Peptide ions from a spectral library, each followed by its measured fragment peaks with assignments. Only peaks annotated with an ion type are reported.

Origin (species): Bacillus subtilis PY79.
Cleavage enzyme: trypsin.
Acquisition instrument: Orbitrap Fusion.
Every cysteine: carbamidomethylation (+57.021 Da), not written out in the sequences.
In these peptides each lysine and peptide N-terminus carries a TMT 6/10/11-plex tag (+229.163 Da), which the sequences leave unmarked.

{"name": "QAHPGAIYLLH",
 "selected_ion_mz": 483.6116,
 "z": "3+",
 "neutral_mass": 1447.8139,
 "mz_array": [110.071,136.076,155.082,156.077,226.119,230.171,242.151,249.160,251.151,269.161,277.155,330.235,339.203,358.230,401.272,405.214,429.267,502.267,534.297,538.332,566.327,720.403,763.446,786.456,791.438,876.527,904.525],
 "intensity_array": [53,13,10,51,18,59,4,3,4,11,5,7,8,31,12,5,47,6,3,22,53,46,19,4,100,29,31],
 "label": ["imm(H)","imm(Y)","PG internal","y1","PGA internal","whole tag","GAI internal","IY-CO internal","y2-H2O","y2","IY internal","a1","PGAI internal","b1","a2","GAIY internal","b2","PGAIY internal","b8++","a3","b3","b5","a6","y7","b6","a7","b7"]}
Estimated confidence: very strong

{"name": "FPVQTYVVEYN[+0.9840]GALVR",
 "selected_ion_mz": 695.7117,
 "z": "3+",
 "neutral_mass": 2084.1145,
 "mz_array": [101.071,102.055,120.081,136.076,175.119,201.123,229.118,230.170,237.124,244.093,257.161,265.119,349.245,357.177,377.239,474.293,515.331,545.367,573.361,613.333,630.359,673.424,701.420,774.474,784.458,793.422,802.468,904.455,922.466,937.535,947.522,965.532,1021.534,1064.598,1120.604],
 "intensity_array": [9,6,8,81,25,6,6,42,6,6,6,6,8,6,52,7,89,10,80,9,43,6,56,7,100,62,75,6,38,10,9,41,53,12,17],
 "label": ["imm(Q)","imm(E)","imm(F)","imm(Y)","y1","VE-CO internal","VE internal","whole tag","TY-CO internal","N[+0.9840]GA internal","y2-NH3","TY internal","a1","N[+0.9840]GAL internal","b1","b2","y5","a3","b3","y6-NH3","y6","a4","b4","a5","b5-H2O","y7","b5","y8-H2O","y8","a6","b6-H2O","b6","y9","b7","y10"]}
Estimated confidence: very strong

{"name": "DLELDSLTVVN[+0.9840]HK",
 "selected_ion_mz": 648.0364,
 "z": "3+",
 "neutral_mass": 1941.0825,
 "mz_array": [102.055,110.072,230.171,345.199,376.277,458.283,513.337,587.325,628.364,727.433,815.438,826.501,884.460,902.469,927.549,1015.552,1098.590,1110.637,1116.601,1197.660],
 "intensity_array": [8,38,85,9,100,8,83,33,41,32,70,9,28,60,10,13,37,27,12,9],
 "label": ["imm(E)","imm(H)","whole tag","b1","y1","b2","y2","b3","y3","y4","b5","y5","b6-H2O","b6","y6","b7","b8-H2O","y8-NH3","b8","b9-H2O"]}
Estimated confidence: very strong